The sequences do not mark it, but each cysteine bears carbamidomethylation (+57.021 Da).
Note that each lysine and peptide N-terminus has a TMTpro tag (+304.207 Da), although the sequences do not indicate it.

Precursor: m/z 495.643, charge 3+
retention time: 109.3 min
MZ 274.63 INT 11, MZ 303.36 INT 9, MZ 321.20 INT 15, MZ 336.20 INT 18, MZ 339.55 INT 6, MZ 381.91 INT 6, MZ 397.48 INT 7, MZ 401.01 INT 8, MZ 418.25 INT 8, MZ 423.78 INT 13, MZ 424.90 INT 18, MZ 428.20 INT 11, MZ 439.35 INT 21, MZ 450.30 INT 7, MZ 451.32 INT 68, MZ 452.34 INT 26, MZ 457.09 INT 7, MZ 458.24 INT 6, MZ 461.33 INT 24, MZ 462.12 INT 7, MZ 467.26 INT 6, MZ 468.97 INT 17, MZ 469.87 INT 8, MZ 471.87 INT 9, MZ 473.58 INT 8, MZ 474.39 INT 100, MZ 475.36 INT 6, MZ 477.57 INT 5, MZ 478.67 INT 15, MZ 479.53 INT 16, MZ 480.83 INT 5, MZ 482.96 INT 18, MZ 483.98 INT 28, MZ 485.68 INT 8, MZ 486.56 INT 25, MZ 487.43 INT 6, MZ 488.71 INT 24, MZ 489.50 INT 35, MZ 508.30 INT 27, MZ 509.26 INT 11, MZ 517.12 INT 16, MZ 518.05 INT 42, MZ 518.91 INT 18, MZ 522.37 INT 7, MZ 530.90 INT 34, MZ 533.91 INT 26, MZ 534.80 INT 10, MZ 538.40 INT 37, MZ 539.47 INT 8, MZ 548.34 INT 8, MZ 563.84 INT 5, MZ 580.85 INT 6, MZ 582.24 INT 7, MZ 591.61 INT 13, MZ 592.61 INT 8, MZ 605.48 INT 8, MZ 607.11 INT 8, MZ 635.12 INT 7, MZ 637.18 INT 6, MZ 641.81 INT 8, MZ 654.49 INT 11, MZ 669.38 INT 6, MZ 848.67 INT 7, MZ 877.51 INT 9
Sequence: ITSELVSK - 65% or LTDTLVSK - 30%
More than one peptide fits the precursor and some of the fragments.
Measured neutral mass: 1483.907 Da
Assignments (top candidate):
b1: 418.25
b5^2: 424.90
y1: 451.32
y1 iso1: 452.34
b6^2: 474.39
y6^2: 483.98
parent-18^3: 489.50
b7^2: 518.05
y2: 538.40
y2 iso1: 539.47
b5: 848.67

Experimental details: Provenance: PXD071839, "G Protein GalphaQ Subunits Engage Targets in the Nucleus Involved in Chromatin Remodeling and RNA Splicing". Derived from Homo sapiens. Proteolysis: trypsin. The measurements used Orbitrap Fusion as the mass spectrometer and CID for fragmentation. MS2 resolution: low (0.5 m/z tolerance).